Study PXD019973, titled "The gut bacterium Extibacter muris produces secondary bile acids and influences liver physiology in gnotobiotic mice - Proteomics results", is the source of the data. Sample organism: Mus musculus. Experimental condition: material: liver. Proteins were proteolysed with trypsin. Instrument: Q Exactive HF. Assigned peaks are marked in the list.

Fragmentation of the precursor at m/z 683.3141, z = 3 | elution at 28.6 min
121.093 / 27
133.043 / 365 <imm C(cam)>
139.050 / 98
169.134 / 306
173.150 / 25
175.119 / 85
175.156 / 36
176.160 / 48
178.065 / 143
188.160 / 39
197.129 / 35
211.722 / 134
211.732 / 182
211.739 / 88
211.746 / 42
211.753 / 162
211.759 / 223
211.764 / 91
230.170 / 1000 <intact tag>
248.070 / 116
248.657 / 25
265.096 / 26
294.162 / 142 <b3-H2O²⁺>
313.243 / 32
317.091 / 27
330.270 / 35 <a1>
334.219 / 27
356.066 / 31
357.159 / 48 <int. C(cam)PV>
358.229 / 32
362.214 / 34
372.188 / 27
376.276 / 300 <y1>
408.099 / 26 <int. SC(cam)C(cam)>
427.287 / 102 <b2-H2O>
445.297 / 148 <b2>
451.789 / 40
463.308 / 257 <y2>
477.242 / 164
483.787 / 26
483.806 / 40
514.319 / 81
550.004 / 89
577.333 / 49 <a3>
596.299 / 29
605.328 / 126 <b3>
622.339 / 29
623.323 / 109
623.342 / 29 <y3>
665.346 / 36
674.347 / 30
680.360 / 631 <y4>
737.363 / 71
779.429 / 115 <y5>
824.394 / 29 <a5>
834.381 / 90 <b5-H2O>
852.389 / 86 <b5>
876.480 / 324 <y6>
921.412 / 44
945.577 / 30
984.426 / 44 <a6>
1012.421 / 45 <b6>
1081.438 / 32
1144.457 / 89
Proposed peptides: {"K(tmt)SC(cam)C(cam)SC(cam)C(cam)PVGC(cam)SK(tmt)": "98%"}
Modifications: a TMT 6/10/11-plex tag on K1, carbamidomethylation on C3, carbamidomethylation on C4, carbamidomethylation on C6, carbamidomethylation on C7, carbamidomethylation on C11 and a TMT 6/10/11-plex tag on K13; Calculated mass: 2046.9183 Da; Bonds covered: 10 of 12; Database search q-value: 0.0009; Protein match: Metallothionein-1 (Mt1, P02802); Protein positions: 31-43; Measured neutral mass: 2046.920 Da; Stretches of unproven order: K1-S2, C4-S5